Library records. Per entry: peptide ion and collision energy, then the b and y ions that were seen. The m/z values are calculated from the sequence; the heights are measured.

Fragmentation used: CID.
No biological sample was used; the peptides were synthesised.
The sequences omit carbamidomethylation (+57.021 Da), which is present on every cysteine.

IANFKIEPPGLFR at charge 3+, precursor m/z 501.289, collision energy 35
[
{185.128, 0.05} [b2]
{287.671, 0.01} [b5++]
{295.176, 0.08} [y5++]
{322.187, 0.04} [y2]
{343.703, 1.00} [y6++]
{344.213, 0.29} [b6++]
{408.224, 0.02} [y7++]
{408.734, 0.21} [b7++]
{435.271, 0.02} [y3]
{457.261, 0.19} [b8++]
{464.766, 0.03} [y8++]
{492.293, 0.10} [y4]
{574.335, 0.06} [b5]
{589.346, 0.20} [y5]
{659.369, 0.28} [y11++]
{686.398, 0.29} [y6]
{687.419, 0.18} [b6]
{694.888, 0.29} [y12++]
{815.441, 0.01} [y7]
{816.461, 0.28} [b7]
]

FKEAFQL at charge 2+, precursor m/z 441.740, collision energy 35
[
{132.102, 0.12} [y1]
{260.160, 0.15} [y2]
{276.171, 0.41} [b2]
{312.163, 0.02} [b5++]
{368.205, 0.10} [y6++]
{376.192, 1.00} [b6++]
{405.213, 0.05} [b3]
{407.229, 0.28} [y3]
{476.250, 0.31} [b4]
{478.266, 0.03} [y4]
{607.309, 0.23} [y5]
{623.319, 0.34} [b5]
{735.404, 0.09} [y6]
{751.377, 0.82} [b6]
]

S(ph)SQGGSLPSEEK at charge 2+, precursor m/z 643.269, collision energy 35
[
{255.038, 0.01} [b2]
{276.155, 0.06} [y2]
{383.096, 0.09} [b3]
{405.198, 0.02} [y3]
{440.118, 0.09} [b4]
{492.230, 0.03} [y4]
{497.139, 0.03} [b5]
{516.254, 0.13} [y10++]
{559.770, 0.02} [y11++]
{584.171, 0.06} [b6]
{589.283, 1.00} [y5]
{697.255, 0.12} [b7]
{702.367, 0.26} [y6]
{789.399, 0.11} [y7]
{846.420, 0.17} [y8]
{903.442, 0.44} [y9]
{1010.383, 0.04} [b10]
{1031.500, 0.02} [y10]
{1139.425, 0.04} [b11]
]

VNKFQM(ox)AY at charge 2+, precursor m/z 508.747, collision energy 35
[
{182.081, 0.39} [y1]
{214.119, 0.32} [b2]
{245.145, 0.05} [b4++]
{253.118, 0.41} [y2]
{342.214, 0.26} [b3]
{382.692, 0.15} [b6++]
{400.154, 0.66} [y3]
{402.191, 0.04} [y6++]
{418.210, 0.82} [b7++]
{459.213, 0.10} [y7++]
{489.282, 0.34} [b4]
{528.212, 0.16} [y4]
{617.341, 0.53} [b5]
{675.281, 0.69} [y5]
{764.376, 0.71} [b6]
{803.376, 1.00} [y6]
{835.413, 0.83} [b7]
{917.419, 0.45} [y7]
]

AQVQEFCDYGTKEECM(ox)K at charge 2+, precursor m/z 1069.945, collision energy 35
[
{454.179, 0.11} [y3]
{556.273, 0.11} [b5]
{583.221, 0.11} [y4]
{703.341, 0.17} [b6]
{712.264, 0.22} [y5]
{778.838, 0.06} [b13++]
{840.359, 0.11} [y6]
{920.863, 0.17} [y14++]
{923.375, 0.06} [b15++]
{941.407, 0.11} [y7]
{970.397, 0.67} [y15++]
{978.399, 0.56} [b8]
{996.892, 0.11} [b16++]
{998.428, 0.44} [y8]
{1034.427, 0.11} [y16++]
{1141.462, 0.17} [b9]
{1161.491, 1.00} [y9]
{1276.518, 0.17} [y10]
{1436.549, 0.33} [y11]
{1556.669, 0.22} [b13]
{1583.617, 0.33} [y12]
{1685.711, 0.22} [b14]
{1712.660, 0.22} [y13]
]

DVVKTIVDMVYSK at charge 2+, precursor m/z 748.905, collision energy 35
[
{215.103, 0.03} [b2]
{234.145, 0.03} [y2]
{314.171, 0.06} [b3]
{397.208, 0.14} [y3]
{442.266, 0.07} [b4]
{496.277, 0.05} [y4]
{543.314, 0.11} [b5]
{592.323, 0.23} [y10++]
{627.317, 0.34} [y5]
{641.857, 0.30} [y11++]
{656.398, 0.09} [b6]
{675.852, 0.01} [b12++]
{691.392, 0.17} [y12++]
{742.344, 0.13} [y6]
{755.466, 0.02} [b7]
{841.412, 0.35} [y7]
{870.493, 0.21} [b8]
{954.496, 0.35} [y8]
{1001.534, 0.05} [b9]
{1055.544, 1.00} [y9]
{1100.602, 0.12} [b10]
{1183.639, 0.22} [y10]
{1263.665, 0.06} [b11]
{1282.708, 0.03} [y11]
{1350.697, 0.05} [b12]
]

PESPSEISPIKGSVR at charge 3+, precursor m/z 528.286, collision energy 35
[
{227.103, 0.15} [b2]
{314.135, 0.07} [b3]
{378.740, 0.08} [y7++]
{411.187, 0.01} [b4]
{418.241, 0.07} [y4]
{422.256, 0.05} [y8++]
{478.798, 0.11} [y9++]
{543.319, 0.02} [y10++]
{546.336, 0.04} [y5]
{586.835, 0.05} [y11++]
{627.262, 0.06} [b6]
{635.362, 0.24} [y12++]
{659.420, 0.01} [y6]
{678.878, 1.00} [y13++]
{740.346, 0.02} [b7]
{743.399, 0.20} [y14++]
{756.473, 0.06} [y7]
{827.378, 0.01} [b8]
{843.505, 0.05} [y8]
{956.589, 0.01} [y9]
]

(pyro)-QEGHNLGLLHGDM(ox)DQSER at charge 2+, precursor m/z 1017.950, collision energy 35
[
{391.194, 0.05} [y3]
{435.162, 0.16} [b4]
{519.252, 0.72} [y4]
{549.205, 0.70} [b5]
{602.257, 0.01} [y10++]
{634.279, 0.23} [y5]
{658.799, 0.01} [y11++]
{662.289, 0.57} [b6]
{687.309, 0.02} [y12++]
{701.314, 0.05} [b13++]
{719.311, 0.59} [b7]
{743.851, 0.02} [y13++]
{781.315, 0.50} [y6]
{800.873, 0.19} [y14++]
{822.857, 0.02} [b15++]
{832.395, 1.00} [b8]
{866.373, 0.17} [b16++]
{869.402, 0.08} [y15++]
{896.341, 0.10} [y7]
{897.913, 0.19} [y16++]
{930.894, 0.01} [b17++]
{945.479, 0.77} [b9]
{953.363, 0.90} [y8]
{962.434, 0.04} [y17++]
{1082.538, 0.67} [b10]
{1090.422, 0.92} [y9]
{1139.559, 0.50} [b11]
{1203.506, 0.53} [y10]
{1254.586, 0.66} [b12]
{1316.590, 0.13} [y11]
{1373.611, 0.51} [y12]
{1401.622, 0.04} [b13]
{1486.695, 0.17} [y13]
{1516.649, 0.40} [b14]
{1600.738, 0.09} [y14]
{1644.707, 0.05} [b15]
{1860.782, 0.07} [b17]
]

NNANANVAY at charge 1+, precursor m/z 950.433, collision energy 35
[
{300.130, 0.03} [b3]
{414.173, 0.03} [b4]
{485.210, 0.19} [b5]
{537.267, 0.03} [y5]
{599.253, 0.11} [b6]
{651.310, 0.08} [y6]
{698.322, 1.00} [b7]
{722.347, 0.06} [y7]
{769.359, 0.60} [b8]
{836.390, 0.03} [y8]
]

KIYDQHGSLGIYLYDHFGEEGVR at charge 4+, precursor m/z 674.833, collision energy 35
[
{242.186, 0.02} [b2]
{331.209, 0.04} [y3]
{393.201, 0.07} [b6++]
{397.196, 0.02} [y7++]
{403.516, 0.01} [y10+++]
{405.250, 0.02} [b3]
{421.711, 0.04} [b7++]
{459.238, 0.02} [b12+++]
{460.251, 0.07} [y4]
{465.725, 0.15} [y8++]
{495.565, 0.02} [y12+++]
{496.933, 0.02} [b13+++]
{520.277, 0.31} [b4]
{521.769, 0.15} [b9++]
{523.239, 0.07} [y9++]
{533.260, 0.01} [y13+++]
{550.280, 0.09} [b10++]
{551.287, 0.04} [b14+++]
{552.267, 0.01} [y14+++]
{589.294, 0.02} [y5]
{589.962, 0.03} [y15+++]
{604.770, 0.09} [y10++]
{606.822, 0.16} [b11++]
{618.972, 0.07} [y16+++]
{635.316, 0.09} [b16+++]
{637.979, 0.10} [y17+++]
{646.315, 0.36} [y6]
{648.335, 0.09} [b5]
{661.312, 0.30} [y11++]
{684.339, 0.05} [b17+++]
{688.354, 0.06} [b12++]
{726.352, 0.29} [y19+++]
{742.844, 0.28} [y12++]
{744.896, 0.08} [b13++]
{746.360, 0.06} [b19+++]
{764.694, 0.11} [y20+++]
{785.394, 0.05} [b6]
{789.374, 0.02} [b20+++]
{793.384, 0.19} [y7]
{799.386, 0.11} [y13++]
{808.382, 0.06} [b21+++]
{819.049, 0.68} [y21+++]
{826.428, 0.06} [b14++]
{827.897, 0.42} [y14++]
{841.404, 0.04} [b22+++]
{842.416, 0.04} [b7]
{856.743, 1.00} [y22+++]
{884.439, 0.25} [y15++]
{927.955, 0.08} [y16++]
{929.448, 0.03} [b8]
{930.443, 0.06} [y8]
{952.471, 0.05} [b16++]
{956.465, 0.35} [y17++]
{1024.995, 0.04} [y18++]
{1026.005, 0.03} [b17++]
{1045.470, 0.03} [y9]
{1054.515, 0.01} [b18++]
{1208.533, 0.03} [y10]
{1212.637, 0.02} [b11]
]